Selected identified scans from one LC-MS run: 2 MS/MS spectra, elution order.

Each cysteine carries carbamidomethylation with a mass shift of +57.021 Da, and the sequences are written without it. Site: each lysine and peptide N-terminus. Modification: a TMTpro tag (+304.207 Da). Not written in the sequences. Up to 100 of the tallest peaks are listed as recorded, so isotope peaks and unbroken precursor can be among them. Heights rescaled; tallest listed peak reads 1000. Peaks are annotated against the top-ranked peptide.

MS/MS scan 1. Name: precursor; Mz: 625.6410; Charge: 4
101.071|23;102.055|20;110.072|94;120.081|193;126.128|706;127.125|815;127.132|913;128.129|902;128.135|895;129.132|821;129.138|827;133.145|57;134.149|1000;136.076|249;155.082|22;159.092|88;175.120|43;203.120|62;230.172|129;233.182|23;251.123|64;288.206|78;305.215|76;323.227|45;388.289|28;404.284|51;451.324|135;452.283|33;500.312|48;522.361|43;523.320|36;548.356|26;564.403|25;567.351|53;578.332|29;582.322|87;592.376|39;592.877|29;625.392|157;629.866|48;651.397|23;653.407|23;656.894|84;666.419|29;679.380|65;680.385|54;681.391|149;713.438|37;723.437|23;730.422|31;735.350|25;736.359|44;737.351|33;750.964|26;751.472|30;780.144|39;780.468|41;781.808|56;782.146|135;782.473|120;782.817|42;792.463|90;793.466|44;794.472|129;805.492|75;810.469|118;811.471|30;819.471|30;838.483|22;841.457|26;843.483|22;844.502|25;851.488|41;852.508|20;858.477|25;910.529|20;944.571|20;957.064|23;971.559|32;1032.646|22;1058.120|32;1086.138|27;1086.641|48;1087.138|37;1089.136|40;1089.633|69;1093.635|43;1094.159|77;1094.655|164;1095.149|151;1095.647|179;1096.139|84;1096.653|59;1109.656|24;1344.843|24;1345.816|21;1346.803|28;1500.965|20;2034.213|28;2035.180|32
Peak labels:
451.324  y1 +K
522.361  y2 +A
805.492  y4 +PW
750.964  y10++
452.283  b1 +F
500.312  b3++ +KD
592.376  b5++ +AL
656.894  b6++ +E
713.438  b7++ +L
944.571  y5-NH3
102.055  immonium E
120.081  immonium F
159.092  immonium W
305.215  intact tag
126.128  reporter
127.125  reporter
127.132  reporter
128.129  reporter
128.135  reporter
129.132  reporter
129.138  reporter
133.145  reporter
134.149  reporter
592.877  b5++ 13C
751.472  y10++ 13C
Best match: FKDALELLRPWAK (firm, 99%)
Share of listed intensity explained: 65%; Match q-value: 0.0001; Order not fixed by the main ion series: K2-D3, A4-L5, L8-R9, P10-W11

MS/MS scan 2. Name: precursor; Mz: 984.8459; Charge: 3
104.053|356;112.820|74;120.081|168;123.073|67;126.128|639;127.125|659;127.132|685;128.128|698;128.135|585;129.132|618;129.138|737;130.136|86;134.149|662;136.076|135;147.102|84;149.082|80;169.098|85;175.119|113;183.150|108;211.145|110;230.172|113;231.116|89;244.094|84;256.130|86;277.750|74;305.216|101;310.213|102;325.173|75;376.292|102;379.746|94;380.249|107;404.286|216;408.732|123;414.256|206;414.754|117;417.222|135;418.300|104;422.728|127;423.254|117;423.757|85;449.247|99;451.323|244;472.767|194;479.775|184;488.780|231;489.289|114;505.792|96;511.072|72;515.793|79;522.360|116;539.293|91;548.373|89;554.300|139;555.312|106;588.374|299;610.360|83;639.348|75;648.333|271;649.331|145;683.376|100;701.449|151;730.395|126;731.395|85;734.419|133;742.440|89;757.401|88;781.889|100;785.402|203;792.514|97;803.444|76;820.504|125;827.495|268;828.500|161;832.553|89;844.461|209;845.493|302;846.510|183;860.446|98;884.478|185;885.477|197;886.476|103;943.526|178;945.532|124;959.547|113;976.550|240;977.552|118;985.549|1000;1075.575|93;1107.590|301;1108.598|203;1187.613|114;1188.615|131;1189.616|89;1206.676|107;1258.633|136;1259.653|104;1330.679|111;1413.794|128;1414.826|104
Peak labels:
175.119  y1 +R
417.222  y4 +NAG
730.395  y7 +ALE
1187.613  y11
1258.633  y12 +A
588.374  b3 +PSV
701.449  b4 +L
845.493  b6 +GS
976.550  b7 +M
1107.590  b8 +M
1206.676  b9 +V
827.495  b6-H2O
104.053  immonium M
305.216  intact tag
126.128  reporter
127.125  reporter
127.132  reporter
128.128  reporter
128.135  reporter
129.132  reporter
129.138  reporter
130.136  reporter
134.149  reporter
731.395  y7 13C
828.500  b6-H2O 13C
977.552  b7 13C
1108.598  b8 13C
1188.615  y11 13C
1189.616  y11 13C2
Best match: PSVLGSMMVASTSAAASLQEALENAGR (good, 90%)
Share of listed intensity explained: 49%; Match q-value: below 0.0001; Order not fixed by the main ion series: P1-V3, G5-S6, A10-A15, S17-E20, A21-E23, N24-G26

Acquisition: The sample derives from Mus musculus. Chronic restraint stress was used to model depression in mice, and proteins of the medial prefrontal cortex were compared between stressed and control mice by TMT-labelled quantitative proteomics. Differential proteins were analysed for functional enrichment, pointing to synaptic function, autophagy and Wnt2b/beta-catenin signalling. Sample conditions: material: medial prefrontal cortex. Digestion was done with trypsin. Spectrometer: Orbitrap Fusion Lumos.